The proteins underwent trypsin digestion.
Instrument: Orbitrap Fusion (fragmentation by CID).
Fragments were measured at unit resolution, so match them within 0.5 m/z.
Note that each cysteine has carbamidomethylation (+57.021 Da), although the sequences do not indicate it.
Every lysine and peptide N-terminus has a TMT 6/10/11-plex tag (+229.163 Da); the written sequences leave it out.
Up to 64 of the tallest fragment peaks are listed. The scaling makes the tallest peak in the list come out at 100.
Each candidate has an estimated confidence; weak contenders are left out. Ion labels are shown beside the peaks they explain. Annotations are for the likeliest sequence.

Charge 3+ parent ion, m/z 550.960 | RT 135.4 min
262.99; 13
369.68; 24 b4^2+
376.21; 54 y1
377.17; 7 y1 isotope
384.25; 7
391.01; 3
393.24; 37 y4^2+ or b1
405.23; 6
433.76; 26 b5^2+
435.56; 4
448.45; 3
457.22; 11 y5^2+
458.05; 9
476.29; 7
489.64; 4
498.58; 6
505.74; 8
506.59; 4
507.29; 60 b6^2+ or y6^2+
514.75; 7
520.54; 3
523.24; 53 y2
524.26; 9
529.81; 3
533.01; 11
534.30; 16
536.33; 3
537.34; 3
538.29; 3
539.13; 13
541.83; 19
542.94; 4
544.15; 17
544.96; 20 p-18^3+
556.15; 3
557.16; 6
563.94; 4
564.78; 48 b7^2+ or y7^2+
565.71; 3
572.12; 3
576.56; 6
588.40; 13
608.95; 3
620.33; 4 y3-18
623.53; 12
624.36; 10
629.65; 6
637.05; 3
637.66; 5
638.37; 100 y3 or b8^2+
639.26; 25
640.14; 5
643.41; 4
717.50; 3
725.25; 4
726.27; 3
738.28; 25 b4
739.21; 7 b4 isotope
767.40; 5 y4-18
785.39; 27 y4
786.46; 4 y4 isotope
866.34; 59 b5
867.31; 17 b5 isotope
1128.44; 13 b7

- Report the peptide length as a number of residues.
  The peptide has 9 residues.

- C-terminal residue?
  The residue is lysine (K).

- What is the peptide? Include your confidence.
  YMDVQFDFK
Assignment confidence: confident, 99%
Lower-ranked matches: none

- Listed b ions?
  b4, b5 and b7.